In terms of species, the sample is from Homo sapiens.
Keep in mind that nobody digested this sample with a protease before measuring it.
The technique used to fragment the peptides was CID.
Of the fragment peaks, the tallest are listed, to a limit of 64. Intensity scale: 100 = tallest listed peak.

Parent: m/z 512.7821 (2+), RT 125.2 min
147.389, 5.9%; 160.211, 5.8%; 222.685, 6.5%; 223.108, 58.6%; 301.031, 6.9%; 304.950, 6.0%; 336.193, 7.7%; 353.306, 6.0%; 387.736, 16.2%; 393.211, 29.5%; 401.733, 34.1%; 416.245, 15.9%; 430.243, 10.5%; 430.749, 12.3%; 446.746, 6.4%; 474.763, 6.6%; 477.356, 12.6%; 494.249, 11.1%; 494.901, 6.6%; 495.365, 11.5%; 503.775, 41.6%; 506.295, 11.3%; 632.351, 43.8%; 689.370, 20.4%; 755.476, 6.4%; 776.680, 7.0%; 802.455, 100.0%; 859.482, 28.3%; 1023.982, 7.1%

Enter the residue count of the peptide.
Length: 10 residues.

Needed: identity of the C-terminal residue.
F = phenylalanine.

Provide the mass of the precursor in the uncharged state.
M = (m/z − 1.00728) × 2 = 1023.550 Da.

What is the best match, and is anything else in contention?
{"GRSAFIGIGF": "99%"}

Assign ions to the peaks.
m/z 223.108: y2
m/z 336.193: y3
m/z 393.211: y4
m/z 401.733: b8 2+
m/z 430.243: b9 2+
m/z 503.775: parent-H2O 2+
m/z 506.295: y5
m/z 632.351: b6
m/z 689.370: b7
m/z 802.455: b8
m/z 859.482: b9

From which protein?
Adaptin ear-binding coat-associated protein 1 (NECAP1, Q8NC96), residues 101 to 110.

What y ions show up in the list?
y2, y3, y4 and y5.